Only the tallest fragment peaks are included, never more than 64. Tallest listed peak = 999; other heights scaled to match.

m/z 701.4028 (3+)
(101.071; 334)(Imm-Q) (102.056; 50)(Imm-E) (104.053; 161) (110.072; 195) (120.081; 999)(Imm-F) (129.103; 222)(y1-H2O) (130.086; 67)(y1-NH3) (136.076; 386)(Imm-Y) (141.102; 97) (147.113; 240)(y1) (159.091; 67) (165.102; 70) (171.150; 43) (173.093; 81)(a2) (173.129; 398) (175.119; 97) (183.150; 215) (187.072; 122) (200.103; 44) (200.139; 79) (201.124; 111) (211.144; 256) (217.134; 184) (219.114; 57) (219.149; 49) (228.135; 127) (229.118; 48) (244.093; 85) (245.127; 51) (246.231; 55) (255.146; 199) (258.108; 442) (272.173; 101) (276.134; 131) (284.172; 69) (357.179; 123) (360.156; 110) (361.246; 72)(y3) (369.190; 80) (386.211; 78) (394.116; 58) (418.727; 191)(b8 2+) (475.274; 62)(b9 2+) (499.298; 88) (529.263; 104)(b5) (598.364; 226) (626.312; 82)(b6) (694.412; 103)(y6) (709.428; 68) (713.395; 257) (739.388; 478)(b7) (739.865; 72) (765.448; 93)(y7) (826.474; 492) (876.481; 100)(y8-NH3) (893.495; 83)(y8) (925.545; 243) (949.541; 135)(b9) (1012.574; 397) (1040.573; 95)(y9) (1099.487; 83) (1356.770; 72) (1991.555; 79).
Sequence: AEAKEPLPILFQAGYLTIK (99%)
Elemental formula: C100H160N22O27 | Theoretical neutral mass: 2101.1823 Da | Neutral mass: 2101.187 Da | Residues whose order the peaks leave open: A1-E5, G14-L16, T17-I18
Probably co-isolated: ADAMSVLDVLNPR/2 at m/z 700.87, with 175.119 = y1, 187.072 = b2, 258.108 = b3, 272.173 = y2, 386.211 = y3, 499.298 = y4, 598.364 = y5, 713.395 = y6, 826.474 = y7, 925.545 = y8, 1012.574 = y9

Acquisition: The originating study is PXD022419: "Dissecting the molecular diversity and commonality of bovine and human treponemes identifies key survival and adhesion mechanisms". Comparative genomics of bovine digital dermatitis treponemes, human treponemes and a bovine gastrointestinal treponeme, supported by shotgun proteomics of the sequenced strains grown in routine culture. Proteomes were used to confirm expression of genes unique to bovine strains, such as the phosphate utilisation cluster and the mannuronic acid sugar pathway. Conditions of this sample: organism: Treponema pedis; material: cell pellet. Proteolysis was carried out with trypsin. What were the spectra measured on? Q Exactive.